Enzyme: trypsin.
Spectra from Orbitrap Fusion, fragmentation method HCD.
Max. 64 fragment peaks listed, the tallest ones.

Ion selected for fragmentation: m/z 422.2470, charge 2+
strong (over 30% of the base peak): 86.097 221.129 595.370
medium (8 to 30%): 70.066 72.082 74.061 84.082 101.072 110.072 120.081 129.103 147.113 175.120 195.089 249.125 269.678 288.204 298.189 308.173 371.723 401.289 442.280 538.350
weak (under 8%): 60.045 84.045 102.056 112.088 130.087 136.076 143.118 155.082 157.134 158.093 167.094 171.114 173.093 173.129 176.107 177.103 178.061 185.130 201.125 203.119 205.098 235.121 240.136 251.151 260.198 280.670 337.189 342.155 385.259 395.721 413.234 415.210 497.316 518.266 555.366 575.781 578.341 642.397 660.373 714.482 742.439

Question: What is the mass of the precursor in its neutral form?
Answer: In daltons, 842.479, from (m/z − 1.00728) × 2.

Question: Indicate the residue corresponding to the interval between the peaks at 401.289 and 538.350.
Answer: The match is histidine (H): gap 137.061, residue mass 137.059.

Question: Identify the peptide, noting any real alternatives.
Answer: TFGHLLR, very high, 99%

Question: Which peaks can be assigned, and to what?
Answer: [(221.129, "a2"), (595.370, "y5"), (86.097, "imm. L/I"), (298.189, "y5²⁺"), (269.678, "y4²⁺"), (175.120, "y1"), (120.081, "imm. F"), (371.723, "y6²⁺"), (401.289, "y3"), (74.061, "a1"), (110.072, "imm. H"), (538.350, "y4"), (249.125, "b2"), (288.204, "y2"), (195.089, "internal-GH"), (308.173, "internal-GHL"), (742.439, "y6"), (177.103, "internal-FG-CO"), (167.094, "internal-GH-CO"), (578.341, "y5-NH3"), (251.151, "internal-HL"), (158.093, "y1-NH3"), (112.088, "imm. R-NH3"), (342.155, "internal-FGH"), (205.098, "internal-FG")]

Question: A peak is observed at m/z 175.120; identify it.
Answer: m/z 175.120 = y1; the last residue (R), charge 1+.

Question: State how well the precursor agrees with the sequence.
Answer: Theoretical m/z 422.2454; mass error +3.8 ppm.

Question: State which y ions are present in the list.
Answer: y1, y2, y3, y4, y5 and y6.

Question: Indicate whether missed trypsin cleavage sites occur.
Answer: No.